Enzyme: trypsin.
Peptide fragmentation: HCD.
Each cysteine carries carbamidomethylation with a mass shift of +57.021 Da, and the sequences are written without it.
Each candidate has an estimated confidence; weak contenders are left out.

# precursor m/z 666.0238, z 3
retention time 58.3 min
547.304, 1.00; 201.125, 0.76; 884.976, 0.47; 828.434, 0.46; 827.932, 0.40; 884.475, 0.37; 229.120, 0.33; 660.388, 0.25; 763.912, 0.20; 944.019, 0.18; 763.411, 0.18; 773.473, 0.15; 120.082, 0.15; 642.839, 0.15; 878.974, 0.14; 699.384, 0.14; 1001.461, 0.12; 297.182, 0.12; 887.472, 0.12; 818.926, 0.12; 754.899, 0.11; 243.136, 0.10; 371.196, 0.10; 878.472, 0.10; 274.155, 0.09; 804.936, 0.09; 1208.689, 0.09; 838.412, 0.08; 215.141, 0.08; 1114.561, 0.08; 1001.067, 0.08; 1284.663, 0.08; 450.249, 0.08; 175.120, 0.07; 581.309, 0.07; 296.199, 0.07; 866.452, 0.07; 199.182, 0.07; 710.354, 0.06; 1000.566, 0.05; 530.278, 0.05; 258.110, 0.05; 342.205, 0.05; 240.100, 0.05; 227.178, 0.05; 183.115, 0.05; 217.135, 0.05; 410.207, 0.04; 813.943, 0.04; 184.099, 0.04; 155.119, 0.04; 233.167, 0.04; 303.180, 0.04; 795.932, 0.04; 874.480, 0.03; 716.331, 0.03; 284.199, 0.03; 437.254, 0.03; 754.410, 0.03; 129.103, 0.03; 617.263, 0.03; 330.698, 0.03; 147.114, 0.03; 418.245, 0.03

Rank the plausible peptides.
N[Deamidated]LIEQIGLLYQEYRDK - 99%

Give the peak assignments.
129.10 [y1-H2O], 147.11 [y1], 201.13 [a2], 229.12 [b2], 284.20 [internal IGL], 342.21 [b3], 371.20 [internal IEQ], 418.25 [y3], 581.31 [y4], 642.84 [y10²⁺], 699.38 [y11²⁺], 710.35 [y5], 754.41 [y12-H2O²⁺], 754.90 [y12-NH3²⁺], 763.41 [y12²⁺], 763.91 [y12²⁺ 13C], 818.93 [y13-H2O²⁺], 827.93 [y13²⁺], 828.43 [y13²⁺ 13C], 838.41 [y6], 884.48 [y14²⁺], 884.98 [y14²⁺ 13C], 1114.56 [y8], 1284.66 [y10]

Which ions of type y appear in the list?
y1, y3, y4, y5, y6, y8, y10, y11, y12, y13 and y14.

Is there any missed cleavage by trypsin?
Cleavage was missed after R14, for a total of 1.